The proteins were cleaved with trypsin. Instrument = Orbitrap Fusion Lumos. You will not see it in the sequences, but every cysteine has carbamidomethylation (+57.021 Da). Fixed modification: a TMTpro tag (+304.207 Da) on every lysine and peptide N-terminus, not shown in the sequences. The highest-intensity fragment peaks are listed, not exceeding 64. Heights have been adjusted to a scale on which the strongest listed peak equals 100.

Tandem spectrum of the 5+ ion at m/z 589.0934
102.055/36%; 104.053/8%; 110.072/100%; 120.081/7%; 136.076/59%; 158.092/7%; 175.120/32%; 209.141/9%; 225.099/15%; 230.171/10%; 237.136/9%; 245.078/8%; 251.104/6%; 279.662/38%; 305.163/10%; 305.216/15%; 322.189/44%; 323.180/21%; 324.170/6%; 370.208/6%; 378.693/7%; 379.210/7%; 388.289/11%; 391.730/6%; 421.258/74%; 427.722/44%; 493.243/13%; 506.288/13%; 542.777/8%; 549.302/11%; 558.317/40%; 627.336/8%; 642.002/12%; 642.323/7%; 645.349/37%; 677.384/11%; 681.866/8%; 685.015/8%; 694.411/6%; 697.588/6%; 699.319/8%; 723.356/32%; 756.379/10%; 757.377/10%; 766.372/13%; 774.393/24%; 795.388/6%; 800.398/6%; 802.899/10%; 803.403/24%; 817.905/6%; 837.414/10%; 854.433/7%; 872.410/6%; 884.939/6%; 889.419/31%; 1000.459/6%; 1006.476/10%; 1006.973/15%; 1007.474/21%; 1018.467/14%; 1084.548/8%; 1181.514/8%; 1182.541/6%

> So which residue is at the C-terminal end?
R (arginine).

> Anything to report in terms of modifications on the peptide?
No reportable modification.

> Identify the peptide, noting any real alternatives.
#1 YRDDMVKEDYEDESHVFR [99%]

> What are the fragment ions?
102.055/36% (E immonium); 104.053/8% (M immonium); 110.072/100% (H immonium); 120.081/7% (F immonium); 136.076/59% (Y immonium); 158.092/7% (y(1)-17); 175.120/32% (y(1)); 209.141/9% (HV-28 internal); 225.099/15% (SH internal); 230.171/10% (unknown); 237.136/9% (HV internal); 245.078/8% (ED internal); 251.104/6% (unknown); 279.662/38% (y(4)(2+)); 305.163/10% (y(2)-17); 305.216/15% (cleaved tag); 322.189/44% (y(2)); 323.180/21% (y(5)(2+)); 324.170/6% (SHV internal); 370.208/6% (b(3)(2+)); 378.693/7% (y(6)-18(2+)); 379.210/7% (unknown); 388.289/11% (unknown); 391.730/6% (unknown); 421.258/74% (y(3)); 427.722/44% (b(4)(2+)); 493.243/13% (b(5)(2+)); 506.288/13% (b(7)(3+)); 542.777/8% (b(6)(2+)); 549.302/11% (b(8)(3+)); 558.317/40% (y(4)); 627.336/8% (y(5)-18); 642.002/12% (b(10)(3+)); 642.323/7% (unknown); 645.349/37% (y(5)); 677.384/11% (KED internal); 681.866/8% (unknown); 685.015/8% (b(11)(3+)); 694.411/6% (unknown); 697.588/6% (unknown); 699.319/8% (unknown); 723.356/32% (b(12)(3+)); 756.379/10% (y(6)-18); 757.377/10% (unknown); 766.372/13% (b(13)(3+)); 774.393/24% (y(6)); 795.388/6% (b(14)(3+)); 800.398/6% (unknown); 802.899/10% (unknown); 803.403/24% (unknown); 817.905/6% (unknown); 837.414/10% (b(4)-17); 854.433/7% (b(4)); 872.410/6% (unknown); 884.939/6% (unknown); 889.419/31% (y(7)); 1000.459/6% (y(8)-18); 1006.476/10% (unknown); 1006.973/15% (unknown); 1007.474/21% (unknown); 1018.467/14% (y(8)); 1084.548/8% (b(6)); 1181.514/8% (unknown); 1182.541/6% (unknown)

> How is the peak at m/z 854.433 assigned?
m/z 854.433 = b(4); the first 4 residues (YRDD), charge 1+.